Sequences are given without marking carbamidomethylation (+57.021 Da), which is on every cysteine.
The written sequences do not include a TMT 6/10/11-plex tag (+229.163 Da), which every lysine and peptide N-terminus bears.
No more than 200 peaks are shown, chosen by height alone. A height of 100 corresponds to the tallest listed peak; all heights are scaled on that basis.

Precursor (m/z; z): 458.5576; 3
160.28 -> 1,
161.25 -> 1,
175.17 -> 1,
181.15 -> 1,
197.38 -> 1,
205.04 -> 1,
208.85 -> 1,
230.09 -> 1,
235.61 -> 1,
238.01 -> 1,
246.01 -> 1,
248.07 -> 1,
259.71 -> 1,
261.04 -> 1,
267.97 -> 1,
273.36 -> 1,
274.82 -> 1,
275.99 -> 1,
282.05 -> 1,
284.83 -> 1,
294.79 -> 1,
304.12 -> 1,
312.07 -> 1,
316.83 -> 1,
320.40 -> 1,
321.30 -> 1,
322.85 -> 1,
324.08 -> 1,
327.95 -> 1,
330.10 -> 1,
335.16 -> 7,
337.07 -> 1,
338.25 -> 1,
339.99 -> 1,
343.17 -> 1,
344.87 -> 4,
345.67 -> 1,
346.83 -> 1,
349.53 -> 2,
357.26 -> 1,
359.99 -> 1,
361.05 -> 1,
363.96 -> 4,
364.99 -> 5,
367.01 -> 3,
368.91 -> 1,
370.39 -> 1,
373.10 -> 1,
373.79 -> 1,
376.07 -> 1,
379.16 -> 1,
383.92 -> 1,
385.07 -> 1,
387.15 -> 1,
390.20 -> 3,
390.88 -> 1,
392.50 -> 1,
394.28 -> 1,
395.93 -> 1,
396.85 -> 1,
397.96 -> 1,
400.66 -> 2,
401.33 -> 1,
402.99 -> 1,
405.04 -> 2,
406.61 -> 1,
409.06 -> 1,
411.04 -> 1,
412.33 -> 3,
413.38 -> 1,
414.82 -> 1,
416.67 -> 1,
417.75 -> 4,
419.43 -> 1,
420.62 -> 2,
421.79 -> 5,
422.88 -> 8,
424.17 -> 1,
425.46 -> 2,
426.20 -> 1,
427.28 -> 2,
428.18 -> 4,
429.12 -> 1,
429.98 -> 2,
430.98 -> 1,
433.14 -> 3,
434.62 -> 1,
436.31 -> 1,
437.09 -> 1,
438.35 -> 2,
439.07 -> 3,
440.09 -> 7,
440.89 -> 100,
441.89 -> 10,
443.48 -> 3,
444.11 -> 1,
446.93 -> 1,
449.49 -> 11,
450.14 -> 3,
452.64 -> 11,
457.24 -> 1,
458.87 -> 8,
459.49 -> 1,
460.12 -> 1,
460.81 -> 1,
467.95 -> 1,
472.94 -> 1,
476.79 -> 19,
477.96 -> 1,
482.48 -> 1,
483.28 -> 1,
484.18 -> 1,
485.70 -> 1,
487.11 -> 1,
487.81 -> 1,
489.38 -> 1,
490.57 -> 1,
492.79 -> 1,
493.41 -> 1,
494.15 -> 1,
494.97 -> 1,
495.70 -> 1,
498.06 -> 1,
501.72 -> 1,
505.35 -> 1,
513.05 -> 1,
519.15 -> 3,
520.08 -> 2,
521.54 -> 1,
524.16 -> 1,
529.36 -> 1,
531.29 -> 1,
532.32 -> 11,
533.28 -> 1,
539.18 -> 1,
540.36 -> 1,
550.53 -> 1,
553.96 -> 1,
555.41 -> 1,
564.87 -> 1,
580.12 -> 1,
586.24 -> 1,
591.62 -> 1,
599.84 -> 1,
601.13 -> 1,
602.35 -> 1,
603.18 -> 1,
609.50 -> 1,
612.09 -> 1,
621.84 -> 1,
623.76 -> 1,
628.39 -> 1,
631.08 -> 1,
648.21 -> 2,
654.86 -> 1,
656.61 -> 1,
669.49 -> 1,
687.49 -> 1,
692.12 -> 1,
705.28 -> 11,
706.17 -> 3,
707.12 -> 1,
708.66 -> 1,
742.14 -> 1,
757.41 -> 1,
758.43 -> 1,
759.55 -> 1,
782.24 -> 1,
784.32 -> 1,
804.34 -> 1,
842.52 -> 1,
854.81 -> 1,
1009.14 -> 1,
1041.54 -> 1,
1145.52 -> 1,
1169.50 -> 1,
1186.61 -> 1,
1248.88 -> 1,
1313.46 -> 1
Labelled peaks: y3 335.16; b5^2 363.96; b1 367.01; b6^2 428.18; p-H2O^3 452.64; y7 705.28; y7 13C 706.17
First choice: HSQSGQGQSTQ
Reliability: 0.30
Next best: none
Observed mass: 1372.651 Da

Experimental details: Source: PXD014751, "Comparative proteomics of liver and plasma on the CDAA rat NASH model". Derived from Rattus norvegicus. Sample details: strain: Han Wistar (RjHan:WI); time: 12 weeks on diet; diet: CDAA and CSAA animals mixed in one TMT plex. The protease here was trypsin. Tandem mass spectra were obtained on Orbitrap Fusion Lumos by means of CID fragmentation. Fragment tolerance: 0.5 m/z.